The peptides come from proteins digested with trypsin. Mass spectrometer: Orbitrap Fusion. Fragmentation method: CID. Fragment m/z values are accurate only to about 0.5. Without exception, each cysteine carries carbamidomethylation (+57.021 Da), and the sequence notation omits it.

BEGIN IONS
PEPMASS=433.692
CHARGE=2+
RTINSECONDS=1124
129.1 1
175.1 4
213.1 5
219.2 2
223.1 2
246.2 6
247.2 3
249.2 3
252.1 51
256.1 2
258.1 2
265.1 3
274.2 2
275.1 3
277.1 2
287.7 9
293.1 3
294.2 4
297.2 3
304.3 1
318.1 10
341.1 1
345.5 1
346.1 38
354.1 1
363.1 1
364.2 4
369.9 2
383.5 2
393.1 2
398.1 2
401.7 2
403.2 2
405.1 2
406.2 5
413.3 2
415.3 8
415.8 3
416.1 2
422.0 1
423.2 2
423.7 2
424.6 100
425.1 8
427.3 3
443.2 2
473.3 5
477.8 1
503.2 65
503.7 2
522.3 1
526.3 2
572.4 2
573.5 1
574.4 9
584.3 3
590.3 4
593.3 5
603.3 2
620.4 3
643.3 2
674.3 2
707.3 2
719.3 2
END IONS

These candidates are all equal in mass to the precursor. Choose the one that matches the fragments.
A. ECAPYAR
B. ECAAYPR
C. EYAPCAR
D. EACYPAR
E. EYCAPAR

The answer is C.

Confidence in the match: 99%
Assigned peaks: y1 175.1; y2 246.2; y3 406.2; y4 503.2; y4++ 252.1; y5 574.4; y5++ 287.7; b2 293.1; b3 364.2; y6-H2O 719.3; b2-H2O 275.1; b3-H2O 346.1; b5-H2O 603.3; a2 265.1; precursor-H2O++ 424.6